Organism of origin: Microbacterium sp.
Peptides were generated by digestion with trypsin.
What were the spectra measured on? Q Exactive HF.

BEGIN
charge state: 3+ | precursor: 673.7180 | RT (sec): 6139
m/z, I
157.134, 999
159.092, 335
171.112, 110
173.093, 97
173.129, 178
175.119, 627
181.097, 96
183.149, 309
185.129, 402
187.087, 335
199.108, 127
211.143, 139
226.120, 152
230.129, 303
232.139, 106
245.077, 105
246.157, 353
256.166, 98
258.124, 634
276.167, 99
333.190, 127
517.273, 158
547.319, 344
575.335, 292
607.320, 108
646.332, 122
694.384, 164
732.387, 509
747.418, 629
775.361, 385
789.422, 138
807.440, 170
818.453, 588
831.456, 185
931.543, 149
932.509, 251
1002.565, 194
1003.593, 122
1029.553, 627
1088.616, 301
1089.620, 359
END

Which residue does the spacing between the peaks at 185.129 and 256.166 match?
gap=71.037; residue=alanine (A); residue mass=71.037

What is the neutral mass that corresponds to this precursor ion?
Subtract 1.00728 from the m/z and multiply the result by 3: 2018.132 Da.

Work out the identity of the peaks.
175.119 y1+ +R, 276.167 y2+ +T, 575.335 y4+ +WI, 747.418 y6+ +TA, 818.453 y7+ +A, 931.543 y8+ +I, 1002.565 y9+ +A, 185.129 b2+ +LA, 256.166 b3+ +A, 607.320 b6+ +VHD, 807.440 b8+ +VT, 1088.616 b11+ +PIA, 789.422 b8-H2O+, 157.134 a2+, 171.112 internal AV, 173.093 internal AT, 181.097 internal TP-H2O, 183.149 internal PI-CO, 199.108 internal TP, 211.143 internal PI, 230.129 internal AW-CO, 258.124 internal AW, 159.092 immonium W, 1089.620 b11+ iso1

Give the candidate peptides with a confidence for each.
* LAAVHDVTPIAIATAWITR (confidence 99%)